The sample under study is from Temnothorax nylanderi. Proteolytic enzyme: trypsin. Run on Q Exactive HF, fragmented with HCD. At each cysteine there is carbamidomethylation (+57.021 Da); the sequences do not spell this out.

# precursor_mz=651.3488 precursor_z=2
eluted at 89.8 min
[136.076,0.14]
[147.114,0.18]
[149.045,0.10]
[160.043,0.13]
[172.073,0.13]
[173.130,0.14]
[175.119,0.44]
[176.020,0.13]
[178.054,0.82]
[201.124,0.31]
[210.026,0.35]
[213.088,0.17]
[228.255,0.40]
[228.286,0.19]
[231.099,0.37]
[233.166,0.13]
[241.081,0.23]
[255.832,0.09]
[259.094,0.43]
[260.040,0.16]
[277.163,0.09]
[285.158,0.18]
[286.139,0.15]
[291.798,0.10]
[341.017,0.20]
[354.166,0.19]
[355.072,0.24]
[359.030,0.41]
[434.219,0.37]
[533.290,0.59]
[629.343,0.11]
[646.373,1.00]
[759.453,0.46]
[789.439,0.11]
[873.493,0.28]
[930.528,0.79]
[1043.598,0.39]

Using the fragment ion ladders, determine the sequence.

The precursor is at m/z 651.3488, its charge is 2+, and its neutral mass is 1300.683 Da.

In the y series, reading runs from the C-terminus and begins at water plus a proton (19.018):
y1 175.119: +156.101 = R
y3 434.219: +259.100 = a gap that fits C(+57.02) + V, or M + Q (order open)
y4 533.290: +99.071 = V
y5 646.373: +113.083 = L/I
y6 759.453: +113.080 = L/I
y7 873.493: +114.040 = N
y8 930.528: +57.035 = G
y9 1043.598: +113.070 = L/I
The gap from the last y ion to the whole peptide (MH+) is 258.09, which corresponds to a mass that would fit E + E

Sequence with mass gaps: [258.09 Da]LGNLLV[259.100 Da]R. Mass does not tell L from I, so L stands for either.

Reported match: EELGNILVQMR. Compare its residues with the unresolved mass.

The gap of 258.09 is EE, calculated 258.085.
The gap of 259.100 is QM, calculated 259.099.
The peptide's calculated mass is 1300.681 Da.

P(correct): 0.99
Fragment ions:
ion	m/z
internal-GN	172.073
y1	175.119
a2	231.099
b2-H2O	241.081
b2	259.094
internal-LGN	285.158
b3-H2O	354.166
y3	434.219
y4	533.290
y5-NH3	629.343
y5	646.373
y6	759.453
y7	873.493
y8	930.528
y9	1043.598